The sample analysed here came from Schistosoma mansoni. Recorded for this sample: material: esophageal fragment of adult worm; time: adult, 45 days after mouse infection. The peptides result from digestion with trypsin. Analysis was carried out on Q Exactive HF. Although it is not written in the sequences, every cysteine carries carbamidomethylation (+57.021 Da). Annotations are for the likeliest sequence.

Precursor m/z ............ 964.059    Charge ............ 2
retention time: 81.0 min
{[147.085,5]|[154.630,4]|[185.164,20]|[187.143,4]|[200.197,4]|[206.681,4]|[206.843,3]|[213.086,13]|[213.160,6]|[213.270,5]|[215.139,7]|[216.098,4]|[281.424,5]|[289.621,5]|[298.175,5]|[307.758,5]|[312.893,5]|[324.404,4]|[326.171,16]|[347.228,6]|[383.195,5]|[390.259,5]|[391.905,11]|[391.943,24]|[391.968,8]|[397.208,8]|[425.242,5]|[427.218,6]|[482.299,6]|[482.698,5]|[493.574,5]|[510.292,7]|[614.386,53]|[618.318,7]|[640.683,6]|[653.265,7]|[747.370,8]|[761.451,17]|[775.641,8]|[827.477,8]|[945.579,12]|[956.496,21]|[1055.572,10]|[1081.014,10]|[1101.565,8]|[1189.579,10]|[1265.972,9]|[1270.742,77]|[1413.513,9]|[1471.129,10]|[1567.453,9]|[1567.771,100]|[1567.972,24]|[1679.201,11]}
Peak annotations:
| m/z | ion |
|---|---|
| 347.228 | y3 |
| 614.386 | y6 |
| 761.451 | y7 |
| 945.579 | y9 |
| 1270.742 | y12 |
| 213.160 | b2 |
| 425.242 | b4-18 |
| 185.164 | a2 |
| 326.171 | int(PDI) |
| 397.208 | int(PDIA) |
| 427.218 | int(LTPD) |
| 510.292 | int(PDIAL) |
Proposed sequence: LVETLTPDIALFPAVSLK
Conf.: very likely
Formula: C91H151N19O26
Theoretical neutral mass: 1926.1078 Da
Intensity explained: 35%
Cleavages seen: 6 of 17
Neutral mass: 1926.103 Da
Order not fixed by the main ion series: L1-V2, E3-T6, P7-I9, A10-L11, P13-V15, S16-K18